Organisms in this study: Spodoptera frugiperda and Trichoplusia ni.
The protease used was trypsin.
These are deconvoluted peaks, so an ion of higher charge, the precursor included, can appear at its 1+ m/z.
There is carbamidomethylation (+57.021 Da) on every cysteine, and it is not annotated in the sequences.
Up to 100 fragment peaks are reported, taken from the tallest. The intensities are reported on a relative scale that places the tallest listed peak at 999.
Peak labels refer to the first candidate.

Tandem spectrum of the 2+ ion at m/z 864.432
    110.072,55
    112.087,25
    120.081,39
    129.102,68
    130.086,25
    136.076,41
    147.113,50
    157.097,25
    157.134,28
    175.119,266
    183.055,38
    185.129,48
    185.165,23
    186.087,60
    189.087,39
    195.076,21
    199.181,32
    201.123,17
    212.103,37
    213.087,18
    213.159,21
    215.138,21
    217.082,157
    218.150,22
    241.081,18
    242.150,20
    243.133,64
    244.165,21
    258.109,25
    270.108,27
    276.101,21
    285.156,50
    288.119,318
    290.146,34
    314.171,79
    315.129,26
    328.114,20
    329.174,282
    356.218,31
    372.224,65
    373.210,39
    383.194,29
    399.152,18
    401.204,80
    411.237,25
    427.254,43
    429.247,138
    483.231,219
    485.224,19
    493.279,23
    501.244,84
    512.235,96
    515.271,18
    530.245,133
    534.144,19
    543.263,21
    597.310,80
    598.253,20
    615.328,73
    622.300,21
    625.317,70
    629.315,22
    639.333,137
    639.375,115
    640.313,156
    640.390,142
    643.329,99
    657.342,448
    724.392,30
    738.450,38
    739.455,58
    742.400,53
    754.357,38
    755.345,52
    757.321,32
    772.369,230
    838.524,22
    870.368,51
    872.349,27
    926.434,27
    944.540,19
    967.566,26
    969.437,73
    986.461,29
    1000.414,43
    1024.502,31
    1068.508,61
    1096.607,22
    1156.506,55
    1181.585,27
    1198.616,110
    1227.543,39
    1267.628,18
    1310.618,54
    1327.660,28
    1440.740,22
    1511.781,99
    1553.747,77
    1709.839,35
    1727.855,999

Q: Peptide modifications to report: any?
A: No, nothing to report.

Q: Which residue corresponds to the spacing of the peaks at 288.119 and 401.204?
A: Gap 113.085: leucine or isoleucine (L/I), residue mass 113.084.

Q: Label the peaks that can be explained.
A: 175.119 (y1 +R); 290.146 (y2 +D); 657.342 (y5 +PNR); 772.369 (y6 +D); 986.461 (y8 +VD); 1198.616 (y10 +LV); 1327.660 (y11 +E); 1440.740 (y12 +L); 1511.781 (y13 +A); 217.082 (b2 +SE); 288.119 (b3 +A); 401.204 (b4 +L); 530.245 (b5 +E); 643.329 (b6 +L); 742.400 (b7 +V); 1553.747 (b14); 639.333 (y5-H2O); 640.313 (y5-NH3); 754.357 (y6-H2O); 755.345 (y6-NH3); 870.368 (y7-NH3); 969.437 (y8-NH3); 485.224 (y8-NH3++); 1068.508 (y9-NH3); 1181.585 (y10-NH3); 270.108 (b3-H2O); 383.194 (b4-H2O); 512.235 (b5-H2O); 625.317 (b6-H2O); 724.392 (b7-H2O); 189.087 (a2); 373.210 (a4); 1727.855 (precursor); 157.134 (int AL-CO); 185.129 (int AL); 185.165 (int LV-CO); 212.103 (int PN); 213.087 (int DP); 213.159 (int LV); 215.138 (int LE-CO); 243.133 (int LE); 314.171 (int EAL); 328.114 (int DDP); 356.218 (int LEL); 427.254 (int ALEL); 483.231 (int DPNR); 112.087 (Imm-R-NH3)

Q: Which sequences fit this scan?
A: {"SEALELVVDDPNRDR": 0.99}

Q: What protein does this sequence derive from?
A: Inositol 1,4,5-trisphosphate receptor (LOC118280811, A0A9R0DYJ4, Spodoptera frugiperda), residues 474 to 488 (other genes whose proteins hold it: 1).

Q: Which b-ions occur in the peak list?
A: b2, b3, b4, b5, b6, b7 and b14.